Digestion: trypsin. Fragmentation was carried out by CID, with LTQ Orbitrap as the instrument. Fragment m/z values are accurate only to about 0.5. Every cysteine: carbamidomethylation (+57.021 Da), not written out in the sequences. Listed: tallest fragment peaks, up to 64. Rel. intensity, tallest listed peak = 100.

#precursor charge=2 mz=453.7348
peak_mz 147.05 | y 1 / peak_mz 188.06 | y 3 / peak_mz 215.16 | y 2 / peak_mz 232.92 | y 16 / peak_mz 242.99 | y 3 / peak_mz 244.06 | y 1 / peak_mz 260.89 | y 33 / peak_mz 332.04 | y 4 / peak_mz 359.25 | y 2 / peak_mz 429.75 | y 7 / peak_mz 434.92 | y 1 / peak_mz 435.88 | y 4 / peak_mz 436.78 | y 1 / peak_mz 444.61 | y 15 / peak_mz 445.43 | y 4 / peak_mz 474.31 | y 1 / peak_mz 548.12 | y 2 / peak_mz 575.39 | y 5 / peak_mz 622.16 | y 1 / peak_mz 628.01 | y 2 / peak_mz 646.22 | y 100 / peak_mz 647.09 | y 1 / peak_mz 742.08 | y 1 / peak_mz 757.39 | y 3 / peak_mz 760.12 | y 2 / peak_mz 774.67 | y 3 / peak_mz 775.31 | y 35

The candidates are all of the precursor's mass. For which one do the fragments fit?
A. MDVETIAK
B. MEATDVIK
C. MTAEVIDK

The answer is MEATDVIK, option B. Matched b and y ions by option: 3 for A, 10 for B and 5 for C.

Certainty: secure
Annotation: 147.05 -> y1, 575.39 -> y5, 646.22 -> y6, 775.31 -> y7, 260.89 -> b2, 332.04 -> b3, 548.12 -> b5, 757.39 -> y7-H2O, 232.92 -> a2, 444.61 -> precursor-H2O 2+